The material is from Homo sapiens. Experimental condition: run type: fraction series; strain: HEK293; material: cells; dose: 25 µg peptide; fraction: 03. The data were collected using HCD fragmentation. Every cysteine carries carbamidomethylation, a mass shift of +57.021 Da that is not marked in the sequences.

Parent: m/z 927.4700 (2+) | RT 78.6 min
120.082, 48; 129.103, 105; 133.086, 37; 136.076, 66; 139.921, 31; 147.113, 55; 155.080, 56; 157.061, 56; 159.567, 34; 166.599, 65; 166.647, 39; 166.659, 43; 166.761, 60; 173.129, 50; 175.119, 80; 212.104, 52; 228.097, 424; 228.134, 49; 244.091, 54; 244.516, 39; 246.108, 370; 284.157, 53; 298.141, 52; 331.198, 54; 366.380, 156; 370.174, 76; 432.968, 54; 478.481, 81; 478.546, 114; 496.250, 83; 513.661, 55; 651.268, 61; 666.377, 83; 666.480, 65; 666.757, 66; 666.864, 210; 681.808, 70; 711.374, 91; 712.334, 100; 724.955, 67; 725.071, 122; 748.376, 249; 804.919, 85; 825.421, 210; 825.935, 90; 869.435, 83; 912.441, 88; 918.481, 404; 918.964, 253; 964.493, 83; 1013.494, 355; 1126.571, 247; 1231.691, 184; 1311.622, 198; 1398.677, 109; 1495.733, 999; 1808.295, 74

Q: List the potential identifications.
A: SSALPSGQLTSLSEYASR
Match probability: 99%

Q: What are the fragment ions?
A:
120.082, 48 none; 129.103, 105 none; 133.086, 37 none; 136.076, 66 imm Y; 139.921, 31 none; 147.113, 55 none; 155.080, 56 none; 157.061, 56 b2-H2O; 159.567, 34 none; 166.599, 65 none; 166.647, 39 none; 166.659, 43 none; 166.761, 60 none; 173.129, 50 none; 175.119, 80 y1; 212.104, 52 none; 228.097, 424 b3-H2O; 228.134, 49 none; 244.091, 54 none; 244.516, 39 none; 246.108, 370 b3; 284.157, 53 none; 298.141, 52 none; 331.198, 54 none; 366.380, 156 none; 370.174, 76 internal PSGQ; 432.968, 54 none; 478.481, 81 none; 478.546, 114 none; 496.250, 83 y4; 513.661, 55 none; 651.268, 61 none; 666.377, 83 none; 666.480, 65 none; 666.757, 66 none; 666.864, 210 none; 681.808, 70 none; 711.374, 91 none; 712.334, 100 y6; 724.955, 67 none; 725.071, 122 none; 748.376, 249 y14(2+); 804.919, 85 y15(2+); 825.421, 210 y7; 825.935, 90 none; 869.435, 83 none; 912.441, 88 y8; 918.481, 404 none; 918.964, 253 precursor-NH3(2+); 964.493, 83 none; 1013.494, 355 y9; 1126.571, 247 y10; 1231.691, 184 none; 1311.622, 198 none; 1398.677, 109 y13; 1495.733, 999 y14; 1808.295, 74 none

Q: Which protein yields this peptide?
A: Heat shock protein 75 kDa, mitochondrial (TRAP1, Q12931), residues 472 to 489.

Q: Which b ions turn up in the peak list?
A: b3.